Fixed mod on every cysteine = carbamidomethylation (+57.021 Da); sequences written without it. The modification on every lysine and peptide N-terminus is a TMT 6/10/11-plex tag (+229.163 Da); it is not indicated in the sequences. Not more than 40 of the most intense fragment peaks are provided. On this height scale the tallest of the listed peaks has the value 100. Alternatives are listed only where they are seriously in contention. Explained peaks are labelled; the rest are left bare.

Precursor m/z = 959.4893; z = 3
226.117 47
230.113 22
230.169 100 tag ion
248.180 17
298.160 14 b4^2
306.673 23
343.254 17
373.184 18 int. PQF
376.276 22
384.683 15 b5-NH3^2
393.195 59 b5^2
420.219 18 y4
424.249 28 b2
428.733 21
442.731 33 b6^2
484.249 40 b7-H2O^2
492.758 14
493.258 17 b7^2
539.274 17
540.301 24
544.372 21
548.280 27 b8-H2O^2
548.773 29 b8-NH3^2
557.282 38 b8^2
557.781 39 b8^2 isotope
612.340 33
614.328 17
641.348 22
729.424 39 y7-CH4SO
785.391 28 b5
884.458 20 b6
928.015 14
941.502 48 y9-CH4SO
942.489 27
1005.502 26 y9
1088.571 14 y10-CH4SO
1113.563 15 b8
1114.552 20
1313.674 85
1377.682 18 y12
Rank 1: GHNGW[Trp->Kynurenin]VTQIATTPQFPDM[Oxidation]ILSASR [toss-up]
Observed mass: 2875.446 Da

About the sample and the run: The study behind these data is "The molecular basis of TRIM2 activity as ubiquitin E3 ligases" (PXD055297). Organisms in this study: Homo sapiens and Mus musculus. The sample: method: TMT isobaric labelling, high pH reversed-phase fractionation, nanoLC-MS/MS DDA; fraction: fraction 3. The proteins were cleaved with trypsin. Spectra were acquired by HCD fragmentation.